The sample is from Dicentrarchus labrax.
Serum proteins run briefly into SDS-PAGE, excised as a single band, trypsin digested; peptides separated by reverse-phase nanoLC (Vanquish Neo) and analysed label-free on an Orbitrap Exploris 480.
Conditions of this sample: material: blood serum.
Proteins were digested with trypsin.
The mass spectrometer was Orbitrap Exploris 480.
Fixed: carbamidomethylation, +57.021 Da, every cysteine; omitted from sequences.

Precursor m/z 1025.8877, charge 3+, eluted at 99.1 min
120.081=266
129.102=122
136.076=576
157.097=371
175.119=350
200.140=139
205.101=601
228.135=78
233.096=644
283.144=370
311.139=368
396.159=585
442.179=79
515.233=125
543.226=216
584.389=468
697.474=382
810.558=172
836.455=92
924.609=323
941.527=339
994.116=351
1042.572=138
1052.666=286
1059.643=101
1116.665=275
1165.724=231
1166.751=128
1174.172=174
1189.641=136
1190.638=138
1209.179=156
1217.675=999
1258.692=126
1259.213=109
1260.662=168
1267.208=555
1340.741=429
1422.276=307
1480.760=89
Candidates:
* TMYFVSDNMPLRVNEILQNILPALKR (0.99)
Mods: none
Calculated mass: 3074.6409 Da
Share of listed intensity explained: 77%
Measured neutral mass: 3074.641 Da
Marked peaks:
120.081,Imm-F
136.076,Imm-Y
175.119,y1
200.140,y3-NH3²⁺
205.101,a2
228.135,internal-NI
233.096,b2
396.159,b3
515.233,a4
543.226,b4
584.389,y5
697.474,y6
810.558,y7
924.609,y8
994.116,y17²⁺
1052.666,y9
1059.643,y18²⁺
1116.665,y19²⁺
1165.724,y10
1174.172,y20²⁺
1209.179,y21-NH3²⁺
1217.675,y21²⁺
1258.692,y22-NH3²⁺
1267.208,y22²⁺
1340.741,y23²⁺
1422.276,y24²⁺
Likely interfering peptide: FYMEGYAFTPGNLLNWK [z=2] - b2 311.139, b3 442.179, y8 941.527, y9 1042.572, y10 1189.641, y13 1480.760